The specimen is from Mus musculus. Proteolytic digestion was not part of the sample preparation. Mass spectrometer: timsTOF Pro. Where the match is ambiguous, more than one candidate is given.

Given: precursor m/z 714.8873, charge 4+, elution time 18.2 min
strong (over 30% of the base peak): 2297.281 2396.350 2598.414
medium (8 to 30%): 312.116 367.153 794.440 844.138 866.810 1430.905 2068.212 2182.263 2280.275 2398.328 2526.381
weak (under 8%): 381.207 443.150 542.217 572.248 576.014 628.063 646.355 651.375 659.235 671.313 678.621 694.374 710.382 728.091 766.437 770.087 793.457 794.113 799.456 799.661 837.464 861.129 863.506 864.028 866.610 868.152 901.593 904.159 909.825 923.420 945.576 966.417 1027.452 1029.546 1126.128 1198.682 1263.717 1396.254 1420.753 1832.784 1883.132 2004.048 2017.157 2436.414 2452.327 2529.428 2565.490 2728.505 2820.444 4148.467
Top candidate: EEAMVDNWRPAQPLKNRKIKASFK
Certainty: 90%
Alternative assignments: none
Modified residues: none | Theoretical neutral mass: 2855.5229 Da | Share of listed intensity explained: 65% | Cleavages seen: 9 of 23 | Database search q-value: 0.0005 | Neutral mass: 2855.520 Da
Peak labels:
381.207 y3
863.506 y15²⁺
576.014 y15³⁺
628.063 y16³⁺
2068.212 y17
2182.263 y18
728.091 y18³⁺
2297.281 y19
766.437 y19³⁺
2396.350 y20
1198.682 y20²⁺
799.456 y20³⁺
2598.414 y22
866.810 y22³⁺
909.825 y23³⁺
2280.275 y19-NH3
312.116 b3-H2O
443.150 b4-H2O
542.217 b5-H2O
710.382 parent-H2O⁴⁺